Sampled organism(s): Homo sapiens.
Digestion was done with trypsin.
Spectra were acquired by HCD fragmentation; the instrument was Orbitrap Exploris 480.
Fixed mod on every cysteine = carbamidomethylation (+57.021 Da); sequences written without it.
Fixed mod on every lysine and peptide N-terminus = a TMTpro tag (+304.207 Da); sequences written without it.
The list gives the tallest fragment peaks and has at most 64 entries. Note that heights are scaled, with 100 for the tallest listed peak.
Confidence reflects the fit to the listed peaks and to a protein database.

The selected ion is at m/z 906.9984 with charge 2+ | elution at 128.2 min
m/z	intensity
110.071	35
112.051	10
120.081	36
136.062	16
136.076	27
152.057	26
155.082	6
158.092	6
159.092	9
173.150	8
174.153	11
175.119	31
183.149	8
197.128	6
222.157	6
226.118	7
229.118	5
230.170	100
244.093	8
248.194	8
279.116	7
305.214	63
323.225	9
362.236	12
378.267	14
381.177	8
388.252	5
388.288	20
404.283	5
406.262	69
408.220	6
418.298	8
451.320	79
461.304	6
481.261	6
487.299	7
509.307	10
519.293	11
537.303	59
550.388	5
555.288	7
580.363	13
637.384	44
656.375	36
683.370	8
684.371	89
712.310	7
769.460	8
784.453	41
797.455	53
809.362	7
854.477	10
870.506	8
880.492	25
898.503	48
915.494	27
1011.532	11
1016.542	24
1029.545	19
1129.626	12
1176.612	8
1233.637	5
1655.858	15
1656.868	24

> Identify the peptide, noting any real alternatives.
TMFLTMFGEK
Estimated confidence: confident

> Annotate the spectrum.
120.081 -> imm F | 279.116 -> internal-MF | 305.214 -> whole tag | 378.267 -> a1 | 406.262 -> b1 | 451.320 -> y1 | 509.307 -> a2 | 519.293 -> b2-H2O | 537.303 -> b2 | 580.363 -> y2 | 637.384 -> y3 | 656.375 -> a3 | 684.371 -> b3 | 769.460 -> a4 | 784.453 -> y4 | 797.455 -> b4 | 870.506 -> a5 | 880.492 -> b5-H2O | 898.503 -> b5 | 915.494 -> y5 | 1011.532 -> b6-H2O | 1016.542 -> y6 | 1029.545 -> b6 | 1129.626 -> y7 | 1176.612 -> b7 | 1233.637 -> b8